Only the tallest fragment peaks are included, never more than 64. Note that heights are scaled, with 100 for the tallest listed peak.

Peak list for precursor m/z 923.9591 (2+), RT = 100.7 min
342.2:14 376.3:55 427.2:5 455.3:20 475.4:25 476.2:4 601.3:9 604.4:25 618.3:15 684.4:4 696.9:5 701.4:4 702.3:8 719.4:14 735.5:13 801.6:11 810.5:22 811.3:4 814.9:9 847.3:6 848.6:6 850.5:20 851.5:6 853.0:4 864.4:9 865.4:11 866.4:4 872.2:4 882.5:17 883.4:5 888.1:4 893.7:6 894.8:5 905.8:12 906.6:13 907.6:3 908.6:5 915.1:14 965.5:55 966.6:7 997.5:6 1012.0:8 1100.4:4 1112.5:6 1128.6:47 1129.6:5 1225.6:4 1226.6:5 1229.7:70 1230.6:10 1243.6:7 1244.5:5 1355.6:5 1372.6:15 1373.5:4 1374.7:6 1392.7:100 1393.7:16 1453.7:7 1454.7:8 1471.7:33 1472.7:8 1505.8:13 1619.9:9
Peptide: NINIYTYDDMEVK(tmt)
Est. probability: 99%
Competing matches: nothing close
Modifications: a TMT 6/10/11-plex tag on K13
Chemical formula: C79[13C]4H128N17[15N]O27S
Monoisotopic mass: 1845.9022 Da
Precursor mass error: +0.8 ppm
Matched intensity: 89%
Backbone bonds with an ion: 11 of 12
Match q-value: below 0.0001
From protein: Stathmin-2 (STMN2, Q93045)
Protein's organism: Homo sapiens
Precursor neutral mass: 1845.904 Da
Order not shown by the fragments: N1-I2
Labelled peaks:
y(9) 1392.7
y(8) 1229.7
y(1) 376.3
y(6) 965.5
y(7) 1128.6
b(12) 1471.7
y(3) 604.4
y(2) 475.4
y(11)^2+ 810.5
b(4) 455.3
y(5) 850.5
b(7) 882.5
y(9) isotope 1393.7
b(5) 618.3
b(11) 1372.6
b(6) 719.4
parent-18^2+ 915.1
b(3) 342.2
y(4) 735.5
y(10) 1505.8
b(7)-17 865.4
y(11)-18^2+ 801.6
y(8) isotope 1230.6
b(7)-18 864.4
y(11) 1619.9
b(5)-17 601.3
b(12) isotope 1472.7
b(6)-17 702.3
b(12)-17 1454.7
b(10) 1243.6
y(6) isotope 966.6
b(12)-18 1453.7
y(9)-18 1374.7
b(9) 1112.5
b(8) 997.5
y(5) isotope 851.5
y(7) isotope 1129.6
a(4) 427.2
b(7) isotope 883.4
b(11)-17 1355.6
b(10) isotope 1244.5
b(10)-17 1226.6
y(9)^2+ 696.9
b(7)-17 isotope 866.4
y(2) isotope 476.2
b(6)-18 701.4
b(11) isotope 1373.5
b(10)-18 1225.6

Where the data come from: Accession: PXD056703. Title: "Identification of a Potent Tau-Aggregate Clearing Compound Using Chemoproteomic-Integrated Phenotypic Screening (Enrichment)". The sample was sourced from Homo sapiens. Sample conditions: strain: SH-SY5Y; material: cell lysate; extract: streptavidin enrichment of probe-labelled proteins. Digested with trypsin. Instrument: Orbitrap Fusion Lumos (fragmentation by CID). Fragments were measured at unit resolution, so match them within 0.5 m/z.